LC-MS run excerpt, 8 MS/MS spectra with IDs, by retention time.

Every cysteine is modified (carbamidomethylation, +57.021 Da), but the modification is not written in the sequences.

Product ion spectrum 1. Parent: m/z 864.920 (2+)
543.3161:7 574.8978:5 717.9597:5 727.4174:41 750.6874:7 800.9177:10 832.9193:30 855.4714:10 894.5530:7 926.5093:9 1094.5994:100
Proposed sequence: VDGSEM(+15.99)PAAQPLQVDR
Chance of being right: 90%
Lower-ranked matches: none close
PTMs: oxidation on M6
Calculated monoisotopic mass: 1727.8148 Da
Explained intensity: 82%
Precursor neutral mass: 1727.825 Da
Matched peaks:
  727.42 y6
  855.47 y7
  926.51 y8
  1094.60 y10
  832.92 parent-64(2+)

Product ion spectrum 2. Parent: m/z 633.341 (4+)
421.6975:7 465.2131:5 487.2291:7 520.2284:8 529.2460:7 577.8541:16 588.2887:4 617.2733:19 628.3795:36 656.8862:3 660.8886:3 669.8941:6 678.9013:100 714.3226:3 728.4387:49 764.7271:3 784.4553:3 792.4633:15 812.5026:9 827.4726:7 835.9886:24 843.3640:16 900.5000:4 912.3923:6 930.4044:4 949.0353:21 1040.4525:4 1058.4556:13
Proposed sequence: QPAAHEPESQVTTSVRPVQTLVR
Chance of being right: 90%
Lower-ranked matches: none close
PTMs: none
Calculated monoisotopic mass: 2529.3299 Da
Explained intensity: 90%
Precursor neutral mass: 2529.335 Da
Matched peaks:
  812.50 y7
  577.85 y10(2+)
  628.38 y11(2+)
  678.90 y12(2+)
  728.44 y13(2+)
  792.46 y14(2+)
  835.99 y15(2+)
  900.50 y16(2+)
  949.04 y17(2+)
  669.89 y12-18(2+)
  827.47 y15-17(2+)
  617.27 b6-17
  714.32 b7-17
  843.36 b8-17
  421.70 b8-18(2+)
  930.40 b9-17
  465.21 b9-18(2+)
  1058.46 b10-17
  529.25 b10-18(2+)

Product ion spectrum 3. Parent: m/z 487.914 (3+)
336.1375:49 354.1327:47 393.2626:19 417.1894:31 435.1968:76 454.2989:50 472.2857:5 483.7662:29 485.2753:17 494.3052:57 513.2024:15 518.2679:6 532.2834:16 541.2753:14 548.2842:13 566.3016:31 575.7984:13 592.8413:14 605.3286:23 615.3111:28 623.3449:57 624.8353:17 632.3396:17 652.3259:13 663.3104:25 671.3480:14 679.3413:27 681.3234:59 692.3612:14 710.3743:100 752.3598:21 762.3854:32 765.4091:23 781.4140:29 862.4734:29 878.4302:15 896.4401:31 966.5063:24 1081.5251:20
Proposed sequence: EHSVIDASETVFK
Chance of being right: 90%
Lower-ranked matches: none close
PTMs: none
Calculated monoisotopic mass: 1460.7147 Da
Explained intensity: 54%
Precursor neutral mass: 1460.720 Da
Matched peaks:
  494.31 y4
  623.34 y5
  710.37 y6
  781.41 y7
  896.44 y8
  566.30 b5
  681.32 b6
  752.36 b7
  605.33 y5-18
  692.36 y6-18
  878.43 y8-18
  336.14 b3-18
  435.20 b4-18
  548.28 b5-18
  663.31 b6-18

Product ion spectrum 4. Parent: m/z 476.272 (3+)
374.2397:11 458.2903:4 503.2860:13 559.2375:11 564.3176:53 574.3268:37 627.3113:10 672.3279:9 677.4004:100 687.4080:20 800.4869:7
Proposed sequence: DAALQGALLAELNK
Chance of being right: 90%
Lower-ranked matches: none close
PTMs: none
Calculated monoisotopic mass: 1425.7827 Da
Explained intensity: 36%
Precursor neutral mass: 1425.794 Da
Matched peaks:
  374.24 y3
  503.29 y4
  574.33 y5
  687.41 y6
  800.49 y7
  627.31 b7

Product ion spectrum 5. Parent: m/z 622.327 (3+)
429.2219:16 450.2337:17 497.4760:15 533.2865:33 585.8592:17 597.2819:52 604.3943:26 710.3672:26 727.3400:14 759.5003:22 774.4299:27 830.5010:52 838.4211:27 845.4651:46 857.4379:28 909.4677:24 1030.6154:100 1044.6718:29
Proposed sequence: TEQQVSALVAQIFQM(+15.99)R
Chance of being right: 90%
Lower-ranked matches: none close
PTMs: oxidation on M15
Calculated monoisotopic mass: 1863.9513 Da
Explained intensity: 46%
Precursor neutral mass: 1863.959 Da
Matched peaks:
  597.28 y4
  710.37 y5
  838.42 y6
  909.47 y7
  857.44 b8
  533.29 y4-64
  774.43 y6-64
  845.47 y7-64

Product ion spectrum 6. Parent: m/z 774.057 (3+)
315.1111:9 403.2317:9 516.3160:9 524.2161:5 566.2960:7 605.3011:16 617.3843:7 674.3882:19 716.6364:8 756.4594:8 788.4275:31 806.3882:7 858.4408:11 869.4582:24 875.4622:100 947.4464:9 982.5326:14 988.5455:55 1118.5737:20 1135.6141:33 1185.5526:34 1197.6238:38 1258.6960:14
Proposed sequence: SESYQYLSNLFISNGTLLDR
Chance of being right: 90%
Lower-ranked matches: none close
PTMs: none
Calculated monoisotopic mass: 2319.1383 Da
Explained intensity: 62%
Precursor neutral mass: 2319.149 Da
Matched peaks:
  403.23 y3
  516.32 y4
  674.39 y6
  788.43 y7
  875.46 y8
  988.55 y9
  1135.61 y10
  1185.55 b10
  858.44 y8-17

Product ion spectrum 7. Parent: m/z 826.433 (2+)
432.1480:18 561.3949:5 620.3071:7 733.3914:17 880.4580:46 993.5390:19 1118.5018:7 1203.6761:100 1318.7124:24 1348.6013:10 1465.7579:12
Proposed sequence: WFDPLIFLSQTER
Chance of being right: 99%
Lower-ranked matches: none close
PTMs: none
Calculated monoisotopic mass: 1650.8406 Da
Explained intensity: 85%
Precursor neutral mass: 1650.851 Da
Matched peaks:
  620.31 y5
  733.39 y6
  880.46 y7
  993.54 y8
  1203.68 y10
  1318.71 y11
  1465.76 y12

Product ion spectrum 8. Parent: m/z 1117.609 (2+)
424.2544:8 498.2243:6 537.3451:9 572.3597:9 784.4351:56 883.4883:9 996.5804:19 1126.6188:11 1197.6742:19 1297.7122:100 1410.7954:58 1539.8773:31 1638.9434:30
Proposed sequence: DGDLPVVQITAELVPDIVGQR
Chance of being right: 90%
Lower-ranked matches: none close
PTMs: none
Calculated monoisotopic mass: 2233.1954 Da
Explained intensity: 73%
Precursor neutral mass: 2233.203 Da
Matched peaks:
  572.36 y5
  784.44 y7
  883.49 y8
  996.58 y9
  1297.71 y12
  1410.80 y13
  498.22 b5
  424.25 internal-PVVQ

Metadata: Source species: Arabidopsis thaliana. The digesting enzyme was trypsin. Instrument = Q Exactive.